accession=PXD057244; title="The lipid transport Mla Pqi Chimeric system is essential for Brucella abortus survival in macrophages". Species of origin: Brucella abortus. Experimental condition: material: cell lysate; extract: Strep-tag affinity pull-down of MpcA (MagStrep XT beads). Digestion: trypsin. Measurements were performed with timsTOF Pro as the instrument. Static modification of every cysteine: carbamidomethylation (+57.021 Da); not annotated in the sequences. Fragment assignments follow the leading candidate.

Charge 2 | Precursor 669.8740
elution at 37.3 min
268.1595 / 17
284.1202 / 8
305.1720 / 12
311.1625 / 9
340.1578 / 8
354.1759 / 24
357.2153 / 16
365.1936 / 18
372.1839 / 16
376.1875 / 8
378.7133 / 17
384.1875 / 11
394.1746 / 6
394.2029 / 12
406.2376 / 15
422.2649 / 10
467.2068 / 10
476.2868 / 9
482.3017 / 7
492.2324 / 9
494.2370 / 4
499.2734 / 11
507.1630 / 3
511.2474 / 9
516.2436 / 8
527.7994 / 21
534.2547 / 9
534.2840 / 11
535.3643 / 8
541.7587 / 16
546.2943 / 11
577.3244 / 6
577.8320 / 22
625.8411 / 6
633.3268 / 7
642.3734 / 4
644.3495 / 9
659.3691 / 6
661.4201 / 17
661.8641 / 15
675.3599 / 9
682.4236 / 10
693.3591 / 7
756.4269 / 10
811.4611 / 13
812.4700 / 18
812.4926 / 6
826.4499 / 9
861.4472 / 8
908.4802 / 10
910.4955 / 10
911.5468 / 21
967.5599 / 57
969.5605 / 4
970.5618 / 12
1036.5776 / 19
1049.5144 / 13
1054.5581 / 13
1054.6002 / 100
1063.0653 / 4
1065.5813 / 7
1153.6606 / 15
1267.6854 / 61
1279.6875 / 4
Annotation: 535.3643 (y4+) | 682.4236 (y5+ +F) | 811.4611 (y6+ +E) | 406.2376 (y6++) | 967.5599 (y8+ +GV) | 1054.6002 (y9+ +S) | 527.7994 (y9++) | 1153.6606 (y10+ +V) | 577.3244 (y10++) | 1267.6854 (y11+ +N) | 372.1839 (b4+) | 1036.5776 (y9-H2O+) | 625.8411 (y11-NH3++) | 354.1759 (b4-H2O+) | 511.2474 (b6-NH3+) | 376.1875 (int VEF)
Putative IDs:
- ANVSGVEFLFKK 99%
Modifications: none; Molecular formula: C63H99N15O17; Precursor mass error: -0.7 ppm; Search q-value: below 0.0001; Observed mass: 1337.733 Da; Order not shown by the fragments: G5-V6, L9-K12